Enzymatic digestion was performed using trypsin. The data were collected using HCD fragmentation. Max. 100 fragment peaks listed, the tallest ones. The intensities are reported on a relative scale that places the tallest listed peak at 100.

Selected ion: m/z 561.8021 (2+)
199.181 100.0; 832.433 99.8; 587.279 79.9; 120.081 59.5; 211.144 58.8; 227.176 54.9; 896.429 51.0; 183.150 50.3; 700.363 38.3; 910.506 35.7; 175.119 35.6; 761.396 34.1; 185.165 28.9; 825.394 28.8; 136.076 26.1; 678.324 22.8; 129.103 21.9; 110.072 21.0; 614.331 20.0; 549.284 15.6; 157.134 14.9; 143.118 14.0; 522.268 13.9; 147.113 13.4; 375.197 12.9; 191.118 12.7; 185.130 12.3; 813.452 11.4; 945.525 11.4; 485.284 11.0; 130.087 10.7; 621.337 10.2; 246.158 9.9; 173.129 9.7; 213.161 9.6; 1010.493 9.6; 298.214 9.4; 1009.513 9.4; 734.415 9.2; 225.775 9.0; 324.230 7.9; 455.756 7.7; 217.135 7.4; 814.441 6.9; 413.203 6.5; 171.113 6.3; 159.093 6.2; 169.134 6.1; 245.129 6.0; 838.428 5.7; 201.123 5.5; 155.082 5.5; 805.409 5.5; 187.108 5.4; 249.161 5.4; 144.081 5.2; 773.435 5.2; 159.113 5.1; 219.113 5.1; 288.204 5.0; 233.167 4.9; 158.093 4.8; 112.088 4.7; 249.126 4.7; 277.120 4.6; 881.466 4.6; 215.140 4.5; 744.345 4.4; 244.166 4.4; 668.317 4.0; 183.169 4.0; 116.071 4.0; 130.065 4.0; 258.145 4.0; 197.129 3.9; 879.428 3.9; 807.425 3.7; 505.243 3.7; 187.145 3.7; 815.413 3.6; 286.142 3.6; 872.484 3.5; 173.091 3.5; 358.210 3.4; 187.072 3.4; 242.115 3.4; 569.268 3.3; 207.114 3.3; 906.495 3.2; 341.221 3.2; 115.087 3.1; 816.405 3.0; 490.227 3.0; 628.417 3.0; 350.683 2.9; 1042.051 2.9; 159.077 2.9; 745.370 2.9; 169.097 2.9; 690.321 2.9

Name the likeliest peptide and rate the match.
* LLAFENM[Oxidation]LR | very high

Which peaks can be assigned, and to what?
{"a(2)": 199.181, "y(7)-CH4SO": 832.433, "F immonium": 120.081, "b(2)": 227.176, "y(7)": 896.429, "y(1)": 175.119, "y(6)-CH4SO": 761.396, "y(6)": 825.394, "y(5)": 678.324, "y(5)-CH4SO": 614.331, "y(4)": 549.284, "y(4)-CH4SO": 485.284, "b(3)": 298.214, "y(8)": 1009.513, "y(6)++": 413.203, "y(2)": 288.204, "y(1)-NH3": 158.093, "R-NH3 immonium": 112.088}

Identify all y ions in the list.
y1, y2, y4, y5, y6, y7 and y8.

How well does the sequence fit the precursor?
With a calculated m/z of 561.8024, the error comes to -0.6 ppm.

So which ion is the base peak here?
The peak at m/z 199.181 comes from a(2), that is, the first 2 residues (LL), charge 1+, minus CO.

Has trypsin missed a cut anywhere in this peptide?
No missed sites.